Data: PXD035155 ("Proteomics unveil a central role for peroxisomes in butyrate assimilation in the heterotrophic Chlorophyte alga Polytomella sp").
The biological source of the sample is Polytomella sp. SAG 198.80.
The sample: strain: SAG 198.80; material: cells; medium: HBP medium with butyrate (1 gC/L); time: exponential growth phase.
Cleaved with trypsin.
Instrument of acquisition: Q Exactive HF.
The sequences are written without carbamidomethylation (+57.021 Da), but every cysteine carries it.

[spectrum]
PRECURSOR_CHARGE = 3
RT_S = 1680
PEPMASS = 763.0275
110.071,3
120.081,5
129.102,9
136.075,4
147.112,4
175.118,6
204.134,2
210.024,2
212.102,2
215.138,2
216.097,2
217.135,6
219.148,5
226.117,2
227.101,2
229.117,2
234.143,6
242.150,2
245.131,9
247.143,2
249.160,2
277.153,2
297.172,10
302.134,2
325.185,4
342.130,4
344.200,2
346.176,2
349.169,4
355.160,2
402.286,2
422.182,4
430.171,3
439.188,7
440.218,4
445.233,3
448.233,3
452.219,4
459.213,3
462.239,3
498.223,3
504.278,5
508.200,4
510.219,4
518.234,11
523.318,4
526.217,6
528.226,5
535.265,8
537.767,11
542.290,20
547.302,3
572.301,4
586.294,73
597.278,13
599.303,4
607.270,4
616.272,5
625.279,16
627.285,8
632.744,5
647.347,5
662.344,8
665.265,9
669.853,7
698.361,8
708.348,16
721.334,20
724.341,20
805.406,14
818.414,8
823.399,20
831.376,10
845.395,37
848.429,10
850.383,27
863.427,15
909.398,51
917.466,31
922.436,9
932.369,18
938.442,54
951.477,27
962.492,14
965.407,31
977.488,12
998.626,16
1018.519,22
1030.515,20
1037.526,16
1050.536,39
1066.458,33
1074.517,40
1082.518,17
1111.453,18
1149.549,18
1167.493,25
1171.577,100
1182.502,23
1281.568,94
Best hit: WNEASSQELAPPEDSVVVDSK (secure)
PTMs: none; Chemical formula: C98H151N25O38; Mass error: -2.0 ppm; Matched intensity: 23%; Cleavages seen: 10 of 20; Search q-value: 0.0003; Protein: VHS domain-containing protein (PPAR00522_LOCUS4431, A0A7S0YBW1); Protein positions: 339-359
Annotation: y1-18 129.102, y1 147.112, y2 234.143, internal DSV 302.134, internal PED 342.130, y3 349.169, b3 430.171, y4 448.233, internal PEDSV 528.226, y10^2 537.767, y5 547.302, y11^2 586.294, internal PPEDSV 625.279, y8 848.429, b8 932.369, y10 1074.517, y11 1171.577